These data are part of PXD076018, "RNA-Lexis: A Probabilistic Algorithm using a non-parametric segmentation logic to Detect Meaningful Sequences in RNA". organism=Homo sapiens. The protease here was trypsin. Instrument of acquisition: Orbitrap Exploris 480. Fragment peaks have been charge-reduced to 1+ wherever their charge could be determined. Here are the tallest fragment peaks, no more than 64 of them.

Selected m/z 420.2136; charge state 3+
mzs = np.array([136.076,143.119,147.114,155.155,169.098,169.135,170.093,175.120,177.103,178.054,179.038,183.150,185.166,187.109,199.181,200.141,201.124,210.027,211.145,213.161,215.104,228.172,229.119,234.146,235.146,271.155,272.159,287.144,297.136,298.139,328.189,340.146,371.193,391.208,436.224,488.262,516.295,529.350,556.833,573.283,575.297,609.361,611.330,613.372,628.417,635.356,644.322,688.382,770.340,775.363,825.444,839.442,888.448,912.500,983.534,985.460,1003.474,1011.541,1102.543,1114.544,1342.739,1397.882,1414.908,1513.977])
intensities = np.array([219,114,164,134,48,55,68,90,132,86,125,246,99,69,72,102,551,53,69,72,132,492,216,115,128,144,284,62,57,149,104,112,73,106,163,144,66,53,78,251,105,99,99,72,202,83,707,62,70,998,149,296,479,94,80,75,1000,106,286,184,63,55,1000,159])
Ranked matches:
#1 [Carbamidomethyl]-VVDLMAHMASK [0.80]
Annotated peaks: {"y1": 147.114, "int. VD-CO": 187.109, "int. DL-CO": 201.124, "int. VD": 215.104, "a2": 228.172, "int. DL": 229.119, "y2": 234.146, "y5 2+": 287.144, "int. VDL": 328.189, "int. MAH": 340.146, "b3": 371.193, "y4": 436.224, "y5": 573.283, "y6": 644.322, "y7": 775.363, "y8": 888.448, "y9-H2O": 985.460, "y9": 1003.474, "y10": 1102.543}